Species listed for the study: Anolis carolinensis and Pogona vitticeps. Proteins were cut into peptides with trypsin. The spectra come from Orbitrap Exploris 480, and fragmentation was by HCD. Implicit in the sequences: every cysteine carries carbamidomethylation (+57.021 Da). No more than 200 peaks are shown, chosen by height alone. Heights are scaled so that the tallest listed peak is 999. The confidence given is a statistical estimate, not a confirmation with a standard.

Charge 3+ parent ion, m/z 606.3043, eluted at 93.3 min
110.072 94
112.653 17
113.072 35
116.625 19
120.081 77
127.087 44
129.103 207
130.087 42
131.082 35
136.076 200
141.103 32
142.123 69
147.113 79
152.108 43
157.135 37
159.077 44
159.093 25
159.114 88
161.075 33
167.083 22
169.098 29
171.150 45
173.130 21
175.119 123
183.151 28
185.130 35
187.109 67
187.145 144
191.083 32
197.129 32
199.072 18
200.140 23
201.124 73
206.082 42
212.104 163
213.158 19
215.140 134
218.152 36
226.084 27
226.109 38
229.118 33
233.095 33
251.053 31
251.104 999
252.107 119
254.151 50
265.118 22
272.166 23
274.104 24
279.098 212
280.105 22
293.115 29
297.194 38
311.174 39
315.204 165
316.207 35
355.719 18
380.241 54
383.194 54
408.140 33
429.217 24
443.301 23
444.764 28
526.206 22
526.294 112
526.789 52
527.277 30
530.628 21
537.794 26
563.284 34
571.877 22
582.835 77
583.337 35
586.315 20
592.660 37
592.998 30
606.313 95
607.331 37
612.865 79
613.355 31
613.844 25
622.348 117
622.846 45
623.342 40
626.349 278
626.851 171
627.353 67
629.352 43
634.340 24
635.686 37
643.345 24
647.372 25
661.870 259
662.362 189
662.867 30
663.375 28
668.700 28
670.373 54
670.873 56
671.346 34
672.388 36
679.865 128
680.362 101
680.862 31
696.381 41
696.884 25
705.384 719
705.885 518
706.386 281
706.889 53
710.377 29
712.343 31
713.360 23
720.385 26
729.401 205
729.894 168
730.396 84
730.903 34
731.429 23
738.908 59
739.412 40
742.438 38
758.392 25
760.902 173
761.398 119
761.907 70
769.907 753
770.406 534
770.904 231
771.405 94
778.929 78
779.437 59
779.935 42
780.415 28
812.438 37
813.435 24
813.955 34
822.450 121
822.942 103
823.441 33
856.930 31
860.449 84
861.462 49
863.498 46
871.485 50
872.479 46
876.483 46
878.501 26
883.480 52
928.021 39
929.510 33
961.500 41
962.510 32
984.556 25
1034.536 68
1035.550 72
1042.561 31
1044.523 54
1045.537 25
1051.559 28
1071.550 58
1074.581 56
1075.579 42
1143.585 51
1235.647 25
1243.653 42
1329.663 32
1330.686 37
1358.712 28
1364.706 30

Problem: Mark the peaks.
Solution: [(131.082, "internal SA-CO"), (136.076, "imm(Y)"), (157.135, "internal AL-CO"), (159.077, "internal SA"), (173.130, "internal SL-CO"), (175.119, "y1"), (185.130, "internal AL"), (201.124, "internal SL"), (251.104, "a2"), (252.107, "a2 iso1"), (265.118, "internal YE-CO"), (279.098, "b2"), (293.115, "internal YE"), (380.241, "y6++"), (408.140, "b3"), (444.764, "y7++"), (526.294, "y8++"), (582.835, "y9++"), (583.337, "y9++ iso1"), (626.349, "y10++"), (626.851, "y10++ iso1"), (627.353, "y10++ iso2"), (629.352, "y5-NH3"), (661.870, "y11++"), (696.381, "y12-H2O++"), (696.884, "y12-H2O++ iso1"), (705.384, "y12++"), (705.885, "y12++ iso1"), (706.386, "y12++ iso2"), (706.889, "y12++ iso3"), (742.438, "y6-NH3"), (760.902, "y13-H2O++"), (761.398, "y13-H2O++ iso1"), (769.907, "y13++"), (770.406, "y13++ iso1"), (770.904, "y13++ iso2"), (771.405, "y13++ iso3"), (871.485, "y7-NH3"), (1034.536, "y8-NH3")]

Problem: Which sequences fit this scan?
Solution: {"DYESASLYEIRALMR": 0.99}

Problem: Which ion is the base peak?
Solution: The ion observed at m/z 251.104 is a2. It represents the first 2 residues (DY), charge 1+, minus CO.

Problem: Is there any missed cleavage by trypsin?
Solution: The missed-cleavage count is 1, with no cut after R11.

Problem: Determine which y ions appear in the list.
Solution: y1, y6, y7, y8, y9, y10, y11, y12 and y13.